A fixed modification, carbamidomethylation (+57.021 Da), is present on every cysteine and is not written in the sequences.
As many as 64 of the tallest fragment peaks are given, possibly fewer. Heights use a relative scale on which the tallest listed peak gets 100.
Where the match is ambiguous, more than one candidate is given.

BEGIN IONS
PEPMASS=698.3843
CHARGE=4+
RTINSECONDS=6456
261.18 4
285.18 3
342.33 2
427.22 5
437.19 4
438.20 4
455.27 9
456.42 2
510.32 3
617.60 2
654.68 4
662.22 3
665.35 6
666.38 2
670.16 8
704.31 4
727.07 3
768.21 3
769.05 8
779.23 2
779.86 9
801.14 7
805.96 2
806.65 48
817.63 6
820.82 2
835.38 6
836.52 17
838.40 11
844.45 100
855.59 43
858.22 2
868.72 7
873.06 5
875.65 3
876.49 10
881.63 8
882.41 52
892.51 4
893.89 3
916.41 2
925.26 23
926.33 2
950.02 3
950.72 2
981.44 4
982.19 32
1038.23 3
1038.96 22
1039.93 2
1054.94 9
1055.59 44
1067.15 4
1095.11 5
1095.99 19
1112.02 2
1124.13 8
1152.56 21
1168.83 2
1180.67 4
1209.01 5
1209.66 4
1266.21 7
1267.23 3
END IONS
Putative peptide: GGLGGINIPLLADPSHKVSRDYGVLIE
Certainty: near certain
Calculated mass: 2789.5076 Da | Explained intensity: 41% | Cleavages seen: 8 of 26 | Source protein: Peroxiredoxin tpx1 (tpx1, O74887) | Residues: 91-117 | Taxon: Schizosaccharomyces pombe | Precursor neutral mass: 2789.508 Da | Order not shown by the fragments: G1-L3, G5-I6, N7-I8, P9-L10, L11-A12, D13-V24, I26-E27
Assigned peaks:
844.45 → b_25^3
806.65 → b_24^3
855.59 → y_24^3
836.52 → y_23^3
838.40 → b_25-H2O^3
779.86 → y_21^3
1054.94 → y_19^2
455.27 → b_6
261.18 → y_2
437.19 → b_6-H2O
892.51 → b_10
285.18 → b_4
950.02 → y_17^2
1168.83 → y_21^2
858.22 → y_15^2
456.42 → b_6 13C

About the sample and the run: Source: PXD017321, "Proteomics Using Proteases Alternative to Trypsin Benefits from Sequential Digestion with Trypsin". The sample under study is from Schizosaccharomyces pombe OY26. Conditions of this sample: strain: oy26; material: whole cell lysate; extract: in-gel digest with GluC. The peptides come from proteins digested with Glu-C. Instrument: LTQ Orbitrap Elite (fragmentation by CID). Fragment tolerance: 0.5 m/z.